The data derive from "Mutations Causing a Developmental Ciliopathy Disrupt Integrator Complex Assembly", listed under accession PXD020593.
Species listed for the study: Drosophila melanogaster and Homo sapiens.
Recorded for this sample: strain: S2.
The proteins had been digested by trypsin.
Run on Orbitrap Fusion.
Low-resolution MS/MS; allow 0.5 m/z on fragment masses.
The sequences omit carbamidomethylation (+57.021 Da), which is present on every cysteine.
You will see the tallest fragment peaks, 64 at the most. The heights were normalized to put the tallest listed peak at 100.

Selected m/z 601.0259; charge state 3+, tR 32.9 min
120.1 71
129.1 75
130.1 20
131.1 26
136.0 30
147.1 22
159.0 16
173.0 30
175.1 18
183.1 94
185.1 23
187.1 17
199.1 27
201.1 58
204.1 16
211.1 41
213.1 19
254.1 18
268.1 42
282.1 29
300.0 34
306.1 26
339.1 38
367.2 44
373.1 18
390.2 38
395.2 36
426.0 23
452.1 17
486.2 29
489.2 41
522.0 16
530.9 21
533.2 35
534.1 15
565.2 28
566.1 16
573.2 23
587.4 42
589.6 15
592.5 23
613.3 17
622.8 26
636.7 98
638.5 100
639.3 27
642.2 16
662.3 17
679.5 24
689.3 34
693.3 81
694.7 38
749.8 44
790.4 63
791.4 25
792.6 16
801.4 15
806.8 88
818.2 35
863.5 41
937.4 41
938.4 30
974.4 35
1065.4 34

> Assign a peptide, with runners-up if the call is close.
EAVILPIKFPQLFTGK
Match confidence: almost certain, 99%

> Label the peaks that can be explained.
147.1 [y1], 204.1 [y2], 452.1 [y4], 565.2 [y5], 693.3 [y6], 790.4 [y7], 937.4 [y8], 1065.4 [y9], 533.2 [y9²⁺], 638.5 [y11²⁺], 426.0 [y11³⁺], 694.7 [y12²⁺], 801.4 [y14²⁺], 201.1 [b2], 300.0 [b3], 187.1 [y2-NH3], 282.1 [b3-H2O], 173.0 [a2], 120.1 [F immonium], 791.4 [y7 iso1], 938.4 [y8 iso1]

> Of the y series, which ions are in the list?
y1, y2, y4, y5, y6, y7, y8, y9, y11, y12 and y14.

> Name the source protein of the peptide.
vesicle-fusing ATPase (Vps4, Q9Y162, Drosophila melanogaster), residues 146 to 161.